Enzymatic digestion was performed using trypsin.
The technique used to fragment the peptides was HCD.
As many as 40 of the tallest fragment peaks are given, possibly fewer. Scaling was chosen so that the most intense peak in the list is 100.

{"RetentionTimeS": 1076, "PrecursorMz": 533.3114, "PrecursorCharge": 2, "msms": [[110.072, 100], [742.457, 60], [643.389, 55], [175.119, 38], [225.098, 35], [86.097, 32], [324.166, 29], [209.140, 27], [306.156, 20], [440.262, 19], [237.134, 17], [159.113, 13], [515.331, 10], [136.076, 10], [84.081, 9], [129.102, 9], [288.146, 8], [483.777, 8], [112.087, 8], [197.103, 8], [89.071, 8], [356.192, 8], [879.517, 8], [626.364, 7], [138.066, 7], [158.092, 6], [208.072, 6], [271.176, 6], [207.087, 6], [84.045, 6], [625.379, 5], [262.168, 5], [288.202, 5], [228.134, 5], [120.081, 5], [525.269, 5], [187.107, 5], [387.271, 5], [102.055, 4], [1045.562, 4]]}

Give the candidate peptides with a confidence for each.
  VSHVQQVLR [99%]

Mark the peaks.
175.119 [y1], 288.202 [y2], 387.271 [y3], 515.331 [y4], 643.389 [y5], 742.457 [y6], 879.517 [y7], 440.262 [y7^2], 483.777 [y8^2], 187.107 [b2], 324.166 [b3], 158.092 [y1-NH3], 271.176 [y2-NH3], 626.364 [y5-NH3], 306.156 [b3-H2O], 159.113 [a2], 197.103 [int. SH-CO], 207.087 [int. SH-H2O], 209.140 [int. HV-CO], 225.098 [int. SH], 228.134 [int. VQ], 237.134 [int. HV], 356.192 [int. VQQ], 84.045 [imm(Q-NH3)], 86.097 [imm(L/I)], 110.072 [imm(H)], 112.087 [imm(R-NH3)]

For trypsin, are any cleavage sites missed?
No site was missed.

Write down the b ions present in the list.
b2 and b3.

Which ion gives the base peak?
m/z 110.072 is identified as imm(H), representing the immonium ion of histidine.